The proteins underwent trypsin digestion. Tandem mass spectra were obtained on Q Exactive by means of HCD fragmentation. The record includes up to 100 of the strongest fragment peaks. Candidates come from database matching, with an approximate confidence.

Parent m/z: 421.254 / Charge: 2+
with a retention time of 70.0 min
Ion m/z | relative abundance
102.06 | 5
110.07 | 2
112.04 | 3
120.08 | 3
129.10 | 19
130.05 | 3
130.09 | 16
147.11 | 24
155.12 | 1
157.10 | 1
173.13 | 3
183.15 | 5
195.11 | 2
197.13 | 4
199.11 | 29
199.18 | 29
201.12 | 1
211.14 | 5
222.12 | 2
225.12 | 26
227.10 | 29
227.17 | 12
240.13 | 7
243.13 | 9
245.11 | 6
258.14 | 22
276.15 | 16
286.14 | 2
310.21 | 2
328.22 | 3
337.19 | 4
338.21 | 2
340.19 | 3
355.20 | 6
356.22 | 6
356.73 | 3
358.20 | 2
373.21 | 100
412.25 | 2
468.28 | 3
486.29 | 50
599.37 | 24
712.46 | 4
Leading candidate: EILIPEK - 55%; else IELIPEK - 10%; else LELLPEK - 10%; else something else - 25%
Ions assigned under the best match: a1 (102.06); y1-H2O (129.10); y1-NH3 (130.09); y1 (147.11); IP-CO internal (183.15); PE-CO internal (199.11); IL-CO internal (199.18); IP internal (211.14); b2-H2O (225.12); PE internal (227.10); IL internal (227.17); b2 (243.13); y2-H2O (258.14); y2 (276.15); a3 (328.22); b3-H2O (338.21); IPE internal (340.19); y3-H2O (355.20); b3 (356.22); y6 2+ (356.73); y3 (373.21); prec-H2O 2+ (412.25); y4-H2O (468.28); y4 (486.29); y5 (599.37); y6 (712.46)